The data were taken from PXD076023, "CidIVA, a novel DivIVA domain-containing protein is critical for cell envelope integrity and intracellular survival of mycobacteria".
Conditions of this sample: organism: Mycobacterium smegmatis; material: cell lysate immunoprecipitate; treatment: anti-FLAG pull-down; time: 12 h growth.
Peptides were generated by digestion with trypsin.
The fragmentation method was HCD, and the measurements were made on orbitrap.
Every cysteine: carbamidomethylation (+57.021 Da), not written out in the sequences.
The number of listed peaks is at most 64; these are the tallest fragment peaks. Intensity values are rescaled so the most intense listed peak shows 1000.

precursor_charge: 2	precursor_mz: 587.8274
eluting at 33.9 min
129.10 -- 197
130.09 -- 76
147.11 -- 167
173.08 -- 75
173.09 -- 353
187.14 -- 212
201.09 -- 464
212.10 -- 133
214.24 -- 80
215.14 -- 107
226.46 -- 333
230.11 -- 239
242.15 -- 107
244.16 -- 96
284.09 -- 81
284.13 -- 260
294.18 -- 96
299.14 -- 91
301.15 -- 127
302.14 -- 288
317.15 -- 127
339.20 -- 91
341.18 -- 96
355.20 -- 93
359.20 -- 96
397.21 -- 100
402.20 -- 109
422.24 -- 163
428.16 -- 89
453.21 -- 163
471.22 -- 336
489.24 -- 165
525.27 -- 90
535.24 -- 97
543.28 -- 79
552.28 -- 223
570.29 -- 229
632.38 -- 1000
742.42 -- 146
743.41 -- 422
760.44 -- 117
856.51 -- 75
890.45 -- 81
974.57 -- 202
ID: AETLQPIGAFK
P(correct): 0.99
PTMs: none | Monoisotopic mass: 1173.6394 Da | Mass error: +0.7 ppm | Explained intensity: 59% | Backbone bonds with an ion: 7 of 10 | Measured neutral mass: 1173.640 Da | Order not shown by the fragments: A1-E2, P6-I7, G8-A9
Labelled peaks: 129.10 -> y1-H2O | 130.09 -> y1-NH3 | 147.11 -> y1 | 173.09 -> a2 | 187.14 -> int(TL-CO) | 201.09 -> b2 | 215.14 -> int(TL) | 242.15 -> int(LQ) | 284.13 -> b3-H2O | 294.18 -> y2 | 302.14 -> b3 | 339.20 -> int(LQP) | 397.21 -> b4-H2O | 422.24 -> y4 | 525.27 -> b5-H2O | 543.28 -> b5 | 632.38 -> y6 | 743.41 -> y7-NH3 | 760.44 -> y7 | 856.51 -> y8-NH3 | 974.57 -> y9